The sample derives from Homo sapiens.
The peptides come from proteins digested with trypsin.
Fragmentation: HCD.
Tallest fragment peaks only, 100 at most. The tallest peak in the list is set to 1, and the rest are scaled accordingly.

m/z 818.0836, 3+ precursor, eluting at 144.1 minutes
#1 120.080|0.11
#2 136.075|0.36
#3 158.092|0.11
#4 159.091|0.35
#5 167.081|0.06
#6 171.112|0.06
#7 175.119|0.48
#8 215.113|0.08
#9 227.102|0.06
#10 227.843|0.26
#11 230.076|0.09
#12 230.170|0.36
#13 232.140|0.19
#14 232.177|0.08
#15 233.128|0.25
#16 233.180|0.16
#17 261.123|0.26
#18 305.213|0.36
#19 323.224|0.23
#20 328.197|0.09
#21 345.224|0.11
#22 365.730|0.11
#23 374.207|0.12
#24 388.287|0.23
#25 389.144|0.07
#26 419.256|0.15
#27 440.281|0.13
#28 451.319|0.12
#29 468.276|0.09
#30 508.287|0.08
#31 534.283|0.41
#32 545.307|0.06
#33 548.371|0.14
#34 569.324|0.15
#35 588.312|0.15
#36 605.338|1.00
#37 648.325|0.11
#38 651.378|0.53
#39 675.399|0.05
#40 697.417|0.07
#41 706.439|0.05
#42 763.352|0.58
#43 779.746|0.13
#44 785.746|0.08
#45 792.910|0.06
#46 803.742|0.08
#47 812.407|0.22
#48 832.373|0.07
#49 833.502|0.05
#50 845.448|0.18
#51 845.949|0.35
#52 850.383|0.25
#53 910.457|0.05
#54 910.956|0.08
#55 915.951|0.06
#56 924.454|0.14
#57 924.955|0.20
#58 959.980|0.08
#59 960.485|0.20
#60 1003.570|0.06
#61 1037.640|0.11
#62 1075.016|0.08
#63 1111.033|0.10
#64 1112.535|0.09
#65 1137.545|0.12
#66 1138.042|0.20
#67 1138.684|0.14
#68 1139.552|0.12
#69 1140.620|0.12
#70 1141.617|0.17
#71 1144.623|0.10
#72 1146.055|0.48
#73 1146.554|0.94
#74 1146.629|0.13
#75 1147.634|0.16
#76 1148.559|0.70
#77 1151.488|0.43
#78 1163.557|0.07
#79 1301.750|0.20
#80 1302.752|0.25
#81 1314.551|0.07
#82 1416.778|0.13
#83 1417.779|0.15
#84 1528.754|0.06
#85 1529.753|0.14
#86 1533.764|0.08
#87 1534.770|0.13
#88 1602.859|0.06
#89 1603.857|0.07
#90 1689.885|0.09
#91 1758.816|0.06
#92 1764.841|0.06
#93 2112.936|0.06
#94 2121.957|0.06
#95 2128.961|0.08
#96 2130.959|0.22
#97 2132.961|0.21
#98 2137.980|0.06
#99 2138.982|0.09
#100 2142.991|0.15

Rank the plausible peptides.
(+304.21)-NDNDSWDYTK(+304.21)PYLGR
Confidence: 99%

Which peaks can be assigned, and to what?
y1 +R (175.12), y2 +G (232.14), y3 +L (345.22), y4 +Y (508.29), y5 +P (605.34), y6 +K(+304.21) (1037.64), y7 +T (1138.68), y8 +Y (1301.75), y8++ (651.38), y9 +D (1416.78), y10 +W (1602.86), y11 +S (1689.89), y11++ (845.45), y13++ +ND (959.98), b1 +(+304.21)-N (419.26), b2 +D (534.28), b3 +N (648.33), b4 +D (763.35), b5 +S (850.38), b7 +WD (1151.49), b8 +Y (1314.55), b10++ +TK(+304.21) (924.45), y1-NH3 (158.09), y2-NH3 (215.11), y3-NH3 (328.20), y5-NH3 (588.31), b5-H2O (832.37), p-NH3+++ (812.41), internal LG (171.11), internal DN (230.08), internal PY-CO (233.13), internal PY (261.12), internal PYL (374.21), internal DSW (389.14), internal YTK(+304.21) (697.42), immonium Y (136.08), immonium W (159.09), cleaved tag (305.21), y11++ isotope (845.95), b10++ isotope (924.96), y8 isotope (1302.75), y9 isotope (1417.78), y10 isotope (1603.86)